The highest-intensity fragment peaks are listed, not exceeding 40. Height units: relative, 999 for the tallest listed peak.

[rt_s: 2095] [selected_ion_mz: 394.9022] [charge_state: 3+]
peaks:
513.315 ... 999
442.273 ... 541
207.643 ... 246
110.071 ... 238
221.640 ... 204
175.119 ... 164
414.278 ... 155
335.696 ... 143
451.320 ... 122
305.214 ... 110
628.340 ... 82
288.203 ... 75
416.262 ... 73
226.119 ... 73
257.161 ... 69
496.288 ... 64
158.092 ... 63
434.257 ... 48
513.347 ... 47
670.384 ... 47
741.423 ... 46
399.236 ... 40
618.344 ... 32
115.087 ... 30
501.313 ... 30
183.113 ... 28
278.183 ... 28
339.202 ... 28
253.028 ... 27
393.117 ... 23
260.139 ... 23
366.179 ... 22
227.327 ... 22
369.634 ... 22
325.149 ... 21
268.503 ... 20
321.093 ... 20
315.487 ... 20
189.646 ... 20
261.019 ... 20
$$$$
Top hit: [TMTpro]-HLDPIQR
Certainty: strong
PTMs: a TMTpro tag on the N-terminus
Elemental formula: C46[13C]7H88N14[15N]2O14
Theoretical neutral mass: 1181.6841 Da
Matched intensity: 76%
Species: Mus musculus
Ions assigned: 110.071: imm. H; 158.092: y1-NH3; 175.119: y1; 221.640: b1 2+; 257.161: y4 2+; 278.183: b2 2+; 305.214: whole tag; 335.696: b3 2+; 339.202: PIQ internal; 399.236: y3-NH3; 414.278: a1; 416.262: y3; 442.273: b1; 496.288: y4-NH3; 513.315: y4; 628.340: y5; 670.384: b3; 741.423: y6

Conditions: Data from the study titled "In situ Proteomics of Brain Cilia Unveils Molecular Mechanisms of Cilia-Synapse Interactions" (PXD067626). The sample derives from Mus musculus. Conditions of this sample: extract: streptavidin-enriched biotinylated proteins. Digested with trypsin. Acquired with HCD fragmentation.